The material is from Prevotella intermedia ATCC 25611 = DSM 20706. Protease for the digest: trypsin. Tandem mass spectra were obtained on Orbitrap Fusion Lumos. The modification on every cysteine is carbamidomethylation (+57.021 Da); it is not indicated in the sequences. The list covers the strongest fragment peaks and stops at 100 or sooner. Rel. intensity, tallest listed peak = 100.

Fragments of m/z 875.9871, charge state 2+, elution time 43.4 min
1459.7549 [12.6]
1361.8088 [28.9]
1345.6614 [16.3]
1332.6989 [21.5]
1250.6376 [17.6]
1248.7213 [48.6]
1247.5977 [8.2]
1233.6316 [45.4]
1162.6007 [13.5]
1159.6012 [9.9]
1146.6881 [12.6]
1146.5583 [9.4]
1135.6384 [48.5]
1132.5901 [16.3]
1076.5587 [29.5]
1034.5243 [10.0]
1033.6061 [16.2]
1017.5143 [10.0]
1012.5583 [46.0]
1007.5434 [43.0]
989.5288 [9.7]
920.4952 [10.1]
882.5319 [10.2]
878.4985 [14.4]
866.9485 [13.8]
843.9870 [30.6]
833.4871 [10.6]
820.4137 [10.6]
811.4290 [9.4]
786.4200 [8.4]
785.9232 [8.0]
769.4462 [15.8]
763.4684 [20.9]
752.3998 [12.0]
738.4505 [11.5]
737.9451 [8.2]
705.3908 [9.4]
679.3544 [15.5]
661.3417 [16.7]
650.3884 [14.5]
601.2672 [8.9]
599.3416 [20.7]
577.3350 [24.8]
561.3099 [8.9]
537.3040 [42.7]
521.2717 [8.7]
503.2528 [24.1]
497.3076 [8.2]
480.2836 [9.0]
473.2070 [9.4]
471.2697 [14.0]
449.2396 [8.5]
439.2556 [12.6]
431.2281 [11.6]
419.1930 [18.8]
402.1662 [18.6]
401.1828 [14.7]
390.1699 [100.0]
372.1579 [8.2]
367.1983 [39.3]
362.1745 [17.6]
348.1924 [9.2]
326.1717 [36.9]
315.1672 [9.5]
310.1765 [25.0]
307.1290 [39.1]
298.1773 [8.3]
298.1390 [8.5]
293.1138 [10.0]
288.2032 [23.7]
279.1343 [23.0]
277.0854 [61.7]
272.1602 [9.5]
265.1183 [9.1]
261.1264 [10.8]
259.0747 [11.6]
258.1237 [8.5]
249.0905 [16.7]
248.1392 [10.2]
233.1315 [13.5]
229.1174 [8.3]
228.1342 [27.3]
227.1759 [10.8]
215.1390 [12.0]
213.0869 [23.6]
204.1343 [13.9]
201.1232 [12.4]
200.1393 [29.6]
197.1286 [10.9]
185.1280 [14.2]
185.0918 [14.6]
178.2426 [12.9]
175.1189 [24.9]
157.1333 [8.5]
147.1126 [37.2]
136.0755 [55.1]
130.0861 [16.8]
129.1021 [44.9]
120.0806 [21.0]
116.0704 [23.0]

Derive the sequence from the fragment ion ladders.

Precursor m/z 875.9871, charge 2+, neutral mass 1749.960 Da.

y ladder, read from the C-terminal end, beginning with water plus a proton (19.018):
y1 147.1126: +128.0948 = K
y2 310.1765: +163.0639 = Y
y3 367.1983: +57.0218 = G
y4 480.2836: +113.0853 = L/I
y5 537.3040: +57.0204 = G
y6 650.3884: +113.0844 = L/I
y7 763.4684: +113.0800 = L/I
y8 878.4985: +115.0301 = D
y9 1007.5434: +129.0449 = E
y10 1135.6384: +128.0950 = K
y11 1248.7213: +113.0829 = L/I
y12 1361.8088: +113.0875 = L/I
Step from the last y ion to MH+: 389.16 = a stretch that the mass alone does not identify

b ions: N-terminus first, starting mass one proton (1.007):
b2 277.0854: +276.0781 = possibly E + M(+15.99) (order not shown)
b3 390.1699: +113.0845 = L/I
b4 503.2528: +113.0829 = L/I

So far the sequence reads (276.0781 Da)LLLKEDLLGLGYK, with masses in place of the unread parts. L = Leu or Ile.

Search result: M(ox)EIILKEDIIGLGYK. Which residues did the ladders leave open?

M(ox)E weighs 276.078, for the gap of 276.0781.
Total: 1749.959 Da calculated, 1749.960 Da from the precursor.

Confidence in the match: 0.99
Assignments: 147.1126 y1, 310.1765 y2, 367.1983 y3, 480.2836 y4, 537.3040 y5, 650.3884 y6, 763.4684 y7, 878.4985 y8, 1007.5434 y9, 1135.6384 y10, 1248.7213 y11, 1361.8088 y12, 737.9451 y13++, 277.0854 b2, 390.1699 b3, 503.2528 b4, 129.1021 y1-H2O, 130.0861 y1-NH3, 989.5288 y9-H2O, 213.0869 b2-CH4SO, 259.0747 b2-H2O, 326.1717 b3-CH4SO, 372.1579 b3-H2O, 439.2556 b4-CH4SO, 249.0905 a2, 362.1745 a3, 843.9870 precursor-CH4SO++, 228.1342 internal GLG, 136.0755 immonium Y, 738.4505 y13++ 13C